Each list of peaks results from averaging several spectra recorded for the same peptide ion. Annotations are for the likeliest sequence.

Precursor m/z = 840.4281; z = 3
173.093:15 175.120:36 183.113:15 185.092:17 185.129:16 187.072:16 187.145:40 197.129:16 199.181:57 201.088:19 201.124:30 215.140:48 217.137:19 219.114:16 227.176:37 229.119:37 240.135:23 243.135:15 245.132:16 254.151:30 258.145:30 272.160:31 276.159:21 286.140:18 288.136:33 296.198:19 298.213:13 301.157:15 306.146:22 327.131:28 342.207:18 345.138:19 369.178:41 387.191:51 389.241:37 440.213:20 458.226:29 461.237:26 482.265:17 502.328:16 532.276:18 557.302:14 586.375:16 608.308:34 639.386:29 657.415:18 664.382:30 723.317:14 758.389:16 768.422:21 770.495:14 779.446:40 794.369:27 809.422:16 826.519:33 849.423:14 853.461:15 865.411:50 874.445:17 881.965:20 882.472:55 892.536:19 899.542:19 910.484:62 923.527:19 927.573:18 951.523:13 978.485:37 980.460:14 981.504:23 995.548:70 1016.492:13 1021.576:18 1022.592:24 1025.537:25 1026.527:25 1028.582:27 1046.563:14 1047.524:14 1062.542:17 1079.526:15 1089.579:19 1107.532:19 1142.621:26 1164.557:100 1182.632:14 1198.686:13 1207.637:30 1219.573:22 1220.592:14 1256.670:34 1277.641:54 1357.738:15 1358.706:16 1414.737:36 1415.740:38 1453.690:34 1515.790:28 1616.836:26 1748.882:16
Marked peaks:
- b3-H2O, 254.151
- y2-H2O, 258.145
- b3, 272.160
- y2, 276.159
- int. DAV, 286.140
- b4-H2O, 369.178
- b4, 387.191
- y3, 389.241
- b5-H2O, 440.213
- b5, 458.226
- y4, 502.328
- b6, 557.302
- y5, 639.386
- y6, 768.422
- y14++, 809.422
- y7, 882.472
- y8, 995.548
- y9, 1142.621
- y22-H2O++, 1207.637
- y11, 1358.706
- y12, 1415.740
- y15, 1748.882
Putative IDs:
  SALDAVTLMTTGTN(deam)FLNEHIIEK, probability 98%
Molecular formula: C110H179N27O38S | Calculated monoisotopic mass: 2518.2625 Da | Bonds covered: 16 of 22 | Protein match: p-aminobenzoyl-glutamate hydrolase subunit B (abgB, P76052) | Protein positions: 209-231 | Order not shown by the fragments: S1-L3, T7-L8, T13-N14, E22-K23

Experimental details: Biological source: Escherichia coli. Fragmentation used: HCD.